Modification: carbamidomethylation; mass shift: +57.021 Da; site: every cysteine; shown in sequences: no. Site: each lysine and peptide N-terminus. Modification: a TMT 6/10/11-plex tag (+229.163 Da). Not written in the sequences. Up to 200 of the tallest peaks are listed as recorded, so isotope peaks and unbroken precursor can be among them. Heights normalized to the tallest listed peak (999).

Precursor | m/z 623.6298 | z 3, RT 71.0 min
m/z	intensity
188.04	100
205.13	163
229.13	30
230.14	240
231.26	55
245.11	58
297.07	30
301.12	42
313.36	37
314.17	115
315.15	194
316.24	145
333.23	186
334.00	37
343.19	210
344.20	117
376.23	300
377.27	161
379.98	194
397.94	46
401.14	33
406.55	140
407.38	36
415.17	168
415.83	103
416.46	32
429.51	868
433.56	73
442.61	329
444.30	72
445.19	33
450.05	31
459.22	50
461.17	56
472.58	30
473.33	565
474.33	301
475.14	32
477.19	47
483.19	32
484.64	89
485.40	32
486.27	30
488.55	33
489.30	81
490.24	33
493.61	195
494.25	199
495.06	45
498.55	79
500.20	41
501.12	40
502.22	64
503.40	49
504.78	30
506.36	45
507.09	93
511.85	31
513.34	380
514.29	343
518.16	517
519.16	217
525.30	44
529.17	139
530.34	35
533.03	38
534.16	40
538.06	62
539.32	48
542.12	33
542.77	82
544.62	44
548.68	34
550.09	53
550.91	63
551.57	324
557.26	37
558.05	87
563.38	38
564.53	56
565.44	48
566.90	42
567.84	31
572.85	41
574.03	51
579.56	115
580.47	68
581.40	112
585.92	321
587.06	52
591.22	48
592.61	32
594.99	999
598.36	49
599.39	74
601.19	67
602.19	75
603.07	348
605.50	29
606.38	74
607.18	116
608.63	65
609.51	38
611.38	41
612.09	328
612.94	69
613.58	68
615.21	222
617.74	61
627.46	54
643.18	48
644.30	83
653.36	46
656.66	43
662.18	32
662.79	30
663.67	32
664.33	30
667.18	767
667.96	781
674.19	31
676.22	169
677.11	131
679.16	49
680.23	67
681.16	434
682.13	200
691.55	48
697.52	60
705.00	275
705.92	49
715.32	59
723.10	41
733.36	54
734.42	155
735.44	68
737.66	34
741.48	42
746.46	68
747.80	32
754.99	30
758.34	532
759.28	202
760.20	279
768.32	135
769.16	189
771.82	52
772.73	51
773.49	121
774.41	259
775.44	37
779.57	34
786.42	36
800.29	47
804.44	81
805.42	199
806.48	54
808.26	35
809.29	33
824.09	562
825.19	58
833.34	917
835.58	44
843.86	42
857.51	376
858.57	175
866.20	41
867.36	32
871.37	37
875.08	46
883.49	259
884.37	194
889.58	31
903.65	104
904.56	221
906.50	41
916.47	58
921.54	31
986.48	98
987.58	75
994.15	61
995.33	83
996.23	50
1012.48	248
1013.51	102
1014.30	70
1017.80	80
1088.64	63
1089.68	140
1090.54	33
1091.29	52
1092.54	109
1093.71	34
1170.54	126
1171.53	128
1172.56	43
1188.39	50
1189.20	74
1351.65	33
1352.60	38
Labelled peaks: 205.13 y1, 315.15 y2-H2O, 333.23 y2, 461.17 y3, 494.25 b6(2+), 518.16 y4, 519.16 y4 isotope, 529.17 b2, 530.34 b2 isotope, 551.57 b7(2+), 585.92 b8-H2O(2+), 594.99 b8(2+), 676.22 b9(2+), 681.16 y5, 682.13 y5 isotope, 705.00 b10(2+), 758.34 b4, 759.28 b4 isotope, 768.32 y6, 769.16 b11(2+), 824.09 b12-H2O(2+), 833.34 b12(2+), 857.51 b5, 858.57 b5 isotope, 883.49 y7, 986.48 b6, 987.58 b6 isotope, 1012.48 y8, 1013.51 y8 isotope, 1170.54 b8-H2O, 1351.65 b9
Assignment: WINDVEDSYGQQW (confidence 90%)
Modifications: only the fixed ones
Elemental formula: C82[13C]4H118N19[15N]O27
Theoretical neutral mass: 1867.8580 Da
Precursor mass error: +5.1 ppm
Intensity explained: 34%
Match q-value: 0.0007
Protein match: Sodium/potassium-transporting ATPase subunit alpha-1 (ATP1A1, P05023)
Organism: Homo sapiens
Precursor neutral mass: 1867.868 Da
Cleavage: one end was not made by the enzyme
Order not shown by the fragments: W1-I2, N3-D4

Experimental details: Species: Homo sapiens. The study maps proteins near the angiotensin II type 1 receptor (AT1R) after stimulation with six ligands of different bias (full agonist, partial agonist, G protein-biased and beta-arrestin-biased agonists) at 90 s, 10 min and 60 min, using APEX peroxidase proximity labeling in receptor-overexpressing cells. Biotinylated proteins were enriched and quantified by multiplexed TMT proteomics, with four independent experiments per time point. Conditions of this sample: material: cells (streptavidin-enriched proximity-labeled proteins); genotype: doxycycline-inducible AT1R-APEX overexpression; extract: biotin-streptavidin enrichment; method: TMT multiplexed labeling, Orbitrap. The sample was digested using trypsin. The experiment used CID for fragmentation. Fragment masses are of low resolution, good to about 0.5 m/z.